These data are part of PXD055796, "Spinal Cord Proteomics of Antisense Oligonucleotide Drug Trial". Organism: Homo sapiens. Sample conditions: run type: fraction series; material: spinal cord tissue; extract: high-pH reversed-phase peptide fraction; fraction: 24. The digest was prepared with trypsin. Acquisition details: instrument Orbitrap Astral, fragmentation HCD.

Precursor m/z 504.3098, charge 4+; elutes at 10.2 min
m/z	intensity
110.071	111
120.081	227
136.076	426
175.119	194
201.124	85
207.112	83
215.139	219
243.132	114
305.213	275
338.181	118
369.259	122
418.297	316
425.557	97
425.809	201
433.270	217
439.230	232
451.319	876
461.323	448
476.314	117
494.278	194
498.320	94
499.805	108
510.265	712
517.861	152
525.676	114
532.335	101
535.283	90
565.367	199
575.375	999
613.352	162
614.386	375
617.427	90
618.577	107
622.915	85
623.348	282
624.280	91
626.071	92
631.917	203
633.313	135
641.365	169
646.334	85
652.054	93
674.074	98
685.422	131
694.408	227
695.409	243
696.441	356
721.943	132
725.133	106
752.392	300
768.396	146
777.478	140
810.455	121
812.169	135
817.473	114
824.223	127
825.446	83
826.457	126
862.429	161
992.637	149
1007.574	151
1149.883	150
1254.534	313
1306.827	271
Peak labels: 175.119: y1 | 338.181: y2 | 439.230: y3 | 510.265: y4 | 623.348: y5 | 752.392: y6 | 369.259: b1^2 | 425.809: b2^2 | 461.323: b3^2 | 517.861: b4^2 | 575.375: b5^2 | 631.917: b6^2 | 696.441: b7^2 | 622.915: b6-H2O^2 | 499.805: precursor-H2O^4 | 136.076: immonium Y | 305.213: intact tag
Best candidate: [+304.2071]-K[+304.2071]LALDIEIATYR, probability 85% or [+304.2071]-K[+304.2071]LALDLEIATYR, probability 15%
The I/L forms fit the peaks equally well.
PTMs: a TMTpro tag on the N-terminus and a TMTpro tag on K1
Chemical formula: C80[13C]14H158N18[15N]4O25
Calculated monoisotopic mass: 2013.2120 Da
Precursor error: -0.9 ppm
Share of listed intensity explained: 40%
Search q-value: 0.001
Neutral mass: 2013.210 Da
Order not fixed by the main ion series: none